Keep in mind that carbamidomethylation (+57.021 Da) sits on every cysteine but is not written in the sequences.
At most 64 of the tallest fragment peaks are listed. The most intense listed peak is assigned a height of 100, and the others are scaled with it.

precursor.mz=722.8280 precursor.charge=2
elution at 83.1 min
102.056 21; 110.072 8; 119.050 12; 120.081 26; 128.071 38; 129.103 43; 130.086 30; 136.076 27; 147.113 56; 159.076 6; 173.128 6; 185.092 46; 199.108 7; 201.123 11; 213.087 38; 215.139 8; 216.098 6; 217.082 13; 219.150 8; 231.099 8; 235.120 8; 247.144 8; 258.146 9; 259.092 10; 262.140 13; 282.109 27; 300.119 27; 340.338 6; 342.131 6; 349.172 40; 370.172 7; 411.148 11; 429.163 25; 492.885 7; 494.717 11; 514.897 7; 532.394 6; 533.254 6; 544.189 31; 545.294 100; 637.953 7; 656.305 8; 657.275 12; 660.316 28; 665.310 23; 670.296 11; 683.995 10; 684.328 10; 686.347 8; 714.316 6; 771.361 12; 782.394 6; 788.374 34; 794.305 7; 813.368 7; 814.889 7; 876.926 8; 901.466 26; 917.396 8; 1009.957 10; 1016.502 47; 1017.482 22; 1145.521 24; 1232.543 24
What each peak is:
147.113	y1
262.140	y2
349.172	y3
545.294	y5
660.316	y6
788.374	y7
901.466	y8
1016.502	y9
1145.521	y10
1232.543	y11
665.310	y12^2
213.087	b2
300.119	b3
429.163	b4
544.189	b5
657.275	b6
129.103	y1-H2O
130.086	y1-NH3
771.361	y7-NH3
656.305	y12-H2O^2
282.109	b3-H2O
411.148	b4-H2O
185.092	a2
714.316	precursor-NH3^2
217.082	internal-SE
102.056	imm. E
Call: DPSEDIQDPVSDK, 99%
Chemical formula: C59H93N15O27
Explained intensity: 66%
Taxon: Homo sapiens
Neutral mass: 1443.641 Da

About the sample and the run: The sample was taken from Homo sapiens. Conditions of this sample: material: colorectal tissue, microdissected cells (FFPE); clinical group: adenoma. Precursors were fragmented using HCD.